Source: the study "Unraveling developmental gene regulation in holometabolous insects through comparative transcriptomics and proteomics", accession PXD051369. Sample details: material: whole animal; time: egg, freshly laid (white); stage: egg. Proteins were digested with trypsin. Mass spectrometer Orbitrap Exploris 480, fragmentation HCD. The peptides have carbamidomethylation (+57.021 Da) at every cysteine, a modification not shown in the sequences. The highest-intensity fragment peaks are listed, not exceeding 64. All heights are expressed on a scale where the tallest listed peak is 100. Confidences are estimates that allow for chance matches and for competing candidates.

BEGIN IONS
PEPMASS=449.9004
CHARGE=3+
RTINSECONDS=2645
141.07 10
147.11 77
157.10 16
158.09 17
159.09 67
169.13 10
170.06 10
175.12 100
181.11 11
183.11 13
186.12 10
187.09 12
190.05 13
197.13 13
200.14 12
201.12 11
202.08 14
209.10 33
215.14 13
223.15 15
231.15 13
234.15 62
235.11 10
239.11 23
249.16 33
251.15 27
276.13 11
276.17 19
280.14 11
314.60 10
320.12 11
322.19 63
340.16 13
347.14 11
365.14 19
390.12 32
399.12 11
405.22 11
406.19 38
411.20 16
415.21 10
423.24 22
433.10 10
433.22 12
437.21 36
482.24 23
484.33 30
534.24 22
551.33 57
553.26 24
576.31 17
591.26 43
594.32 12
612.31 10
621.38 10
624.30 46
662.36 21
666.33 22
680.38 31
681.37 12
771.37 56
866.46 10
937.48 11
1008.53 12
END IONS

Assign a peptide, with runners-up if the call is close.
TTHAAWETFRK
Probability correct: 99%

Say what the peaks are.
147.11 y1 +K, 551.33 y4 +TFR, 276.17 y4++, 680.38 y5 +E, 866.46 y6 +W, 937.48 y7 +A, 1008.53 y8 +A, 340.16 b3 +TTH, 411.20 b4 +A, 482.24 b5 +A, 662.36 y5-H2O, 280.14 internal HAA, 405.22 internal TFR, 159.09 imm W

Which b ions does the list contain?
b3, b4 and b5.

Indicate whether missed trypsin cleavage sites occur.
After R10; 1 in total.

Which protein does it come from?
Peroxisomal multifunctional enzyme type 2 (101745499, A0A8R2AN00), residues 128 to 138.